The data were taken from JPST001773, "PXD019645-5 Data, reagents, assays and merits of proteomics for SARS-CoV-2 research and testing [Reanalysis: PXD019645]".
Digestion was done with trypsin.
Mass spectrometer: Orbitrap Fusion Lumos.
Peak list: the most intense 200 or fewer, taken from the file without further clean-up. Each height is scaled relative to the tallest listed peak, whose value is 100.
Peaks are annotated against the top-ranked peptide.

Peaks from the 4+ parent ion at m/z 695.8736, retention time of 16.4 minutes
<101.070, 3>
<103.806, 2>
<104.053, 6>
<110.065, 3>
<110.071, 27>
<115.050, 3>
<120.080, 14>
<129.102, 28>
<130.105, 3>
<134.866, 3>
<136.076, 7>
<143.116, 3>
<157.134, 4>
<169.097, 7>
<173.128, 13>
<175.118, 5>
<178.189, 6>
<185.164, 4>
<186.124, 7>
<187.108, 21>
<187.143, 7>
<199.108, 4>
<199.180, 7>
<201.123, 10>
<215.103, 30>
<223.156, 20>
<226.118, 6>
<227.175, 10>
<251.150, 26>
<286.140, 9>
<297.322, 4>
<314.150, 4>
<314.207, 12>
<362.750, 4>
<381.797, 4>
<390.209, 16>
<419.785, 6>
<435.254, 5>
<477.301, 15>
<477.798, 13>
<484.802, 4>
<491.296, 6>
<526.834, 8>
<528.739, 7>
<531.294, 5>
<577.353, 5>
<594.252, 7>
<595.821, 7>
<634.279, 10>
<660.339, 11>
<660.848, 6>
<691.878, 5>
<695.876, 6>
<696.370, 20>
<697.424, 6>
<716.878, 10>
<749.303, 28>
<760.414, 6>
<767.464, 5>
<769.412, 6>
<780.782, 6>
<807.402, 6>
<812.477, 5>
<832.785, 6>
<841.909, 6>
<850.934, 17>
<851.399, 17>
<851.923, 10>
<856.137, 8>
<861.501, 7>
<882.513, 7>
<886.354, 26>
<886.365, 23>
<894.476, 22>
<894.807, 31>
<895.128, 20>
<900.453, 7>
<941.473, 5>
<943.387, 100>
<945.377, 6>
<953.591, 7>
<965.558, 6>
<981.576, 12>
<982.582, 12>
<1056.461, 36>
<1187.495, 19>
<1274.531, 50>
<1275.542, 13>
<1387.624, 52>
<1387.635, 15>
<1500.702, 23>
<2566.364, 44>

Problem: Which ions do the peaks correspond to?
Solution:
175.118,y1
390.209,y3
634.279,y5
749.303,y6
886.365,y7
943.387,y8
1056.461,y9
528.739,y9^2
1187.495,y10
594.252,y10^2
1274.531,y11
1387.624,y12
1500.702,y13
807.402,y14^2
900.453,y16^2
2566.364,y23
856.137,y23^3
894.476,y24^3
215.103,b2
286.140,b3
981.576,b9
491.296,b9^2
841.909,y15-18^2
187.108,a2
953.591,a9
695.876,prec^4
173.128,internal-SL-28
199.180,internal-LL-28
201.123,internal-SL
227.175,internal-LL
314.207,internal-SLL
104.053,imm. M
110.071,imm. H
894.807,y24^3 13C
982.582,b9 13C
1275.542,y11 13C

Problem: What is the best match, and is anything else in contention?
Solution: VDAAIRKNLVSLLLSMLGHDEDNTR 0.99

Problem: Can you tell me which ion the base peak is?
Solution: At m/z 943.387 the ion is y8, which denotes the last 8 residues (GHDEDNTR), charge 1+.